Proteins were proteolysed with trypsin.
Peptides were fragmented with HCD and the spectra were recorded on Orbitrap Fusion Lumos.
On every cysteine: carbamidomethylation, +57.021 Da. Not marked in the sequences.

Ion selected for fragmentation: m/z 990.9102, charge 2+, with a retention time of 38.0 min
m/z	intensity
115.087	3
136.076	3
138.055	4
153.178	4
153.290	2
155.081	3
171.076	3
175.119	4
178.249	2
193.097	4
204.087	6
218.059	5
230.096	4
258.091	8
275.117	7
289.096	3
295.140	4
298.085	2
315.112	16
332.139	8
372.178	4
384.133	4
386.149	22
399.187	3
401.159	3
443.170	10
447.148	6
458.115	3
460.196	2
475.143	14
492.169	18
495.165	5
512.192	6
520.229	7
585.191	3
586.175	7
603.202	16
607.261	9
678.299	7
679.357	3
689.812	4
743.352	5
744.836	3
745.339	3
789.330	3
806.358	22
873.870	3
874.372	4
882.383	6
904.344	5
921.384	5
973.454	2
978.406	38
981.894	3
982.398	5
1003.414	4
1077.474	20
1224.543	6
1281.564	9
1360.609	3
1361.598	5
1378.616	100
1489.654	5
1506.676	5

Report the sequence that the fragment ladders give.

The precursor, m/z 990.9102 with charge state 2+, has neutral mass 1979.806 Da.

Take water plus a proton (19.018) as the start and read the y series from the C-terminus:
y1 175.119: +156.101 = R
y ion 520.229: +345.110 = an unresolved gap
y ion 607.261: +87.032 = S
y ion 678.299: +71.038 = A
y ion 806.358: +128.059 = Q
y ion 921.384: +115.026 = D
y ion 978.406: +57.022 = G
y ion 1077.474: +99.068 = V
y ion 1224.543: +147.069 = F
y ion 1281.564: +57.021 = G
y ion 1378.616: +97.052 = P
y ion 1506.676: +128.060 = Q
Remainder from the last y ion to MH+: 474.14 = an unresolved gap

b series | from N-terminus | start H+ (1.007):
b2 218.059: +217.052 = a gap, perhaps C(+57.02) + G
b3 315.112: +97.053 = P
b4 475.143: +160.031 = C(+57.02)
b5 603.202: +128.059 = Q
b ion 904.344: +301.142 = an unresolved gap
b ion 1003.414: +99.070 = V

Reading, N- to C-terminus: [217.052 Da]PCQPGFVGDQAS[345.110 Da]R (unresolved stretches are given as masses).

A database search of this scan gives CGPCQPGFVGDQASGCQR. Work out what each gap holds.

C[+57.0215]G weighs 217.052, for the gap of 217.052.
GC[+57.0215]Q weighs 345.111, for the gap of 345.110.
The whole peptide comes to 1979.804 Da, against 1979.806 measured.

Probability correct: 99%
Peak identities: 155.081 int(GP), 175.119 y1, 218.059 b2, 230.096 int(PC-CO), 258.091 int(PC), 289.096 int(CQ), 315.112 b3, 386.149 int(PCQ), 443.170 int(GPCQ), 447.148 a4, 475.143 b4, 520.229 y4, 585.191 b5-H2O, 586.175 b5-NH3, 603.202 b5, 607.261 y5, 678.299 y6, 689.812 y13^2, 744.836 y14-H2O^2, 745.339 y14-H2O^2 iso1, 789.330 y7-NH3, 806.358 y7, 873.870 y16-NH3^2, 874.372 y16-NH3^2 iso1, 882.383 y16^2, 904.344 b8, 921.384 y8, 978.406 y9, 982.398 parent-NH3^2, 1003.414 b9, 1077.474 y10, 1224.543 y11, 1281.564 y12, 1360.609 y13-H2O, 1361.598 y13-NH3, 1378.616 y13, 1489.654 y14-NH3, 1506.676 y14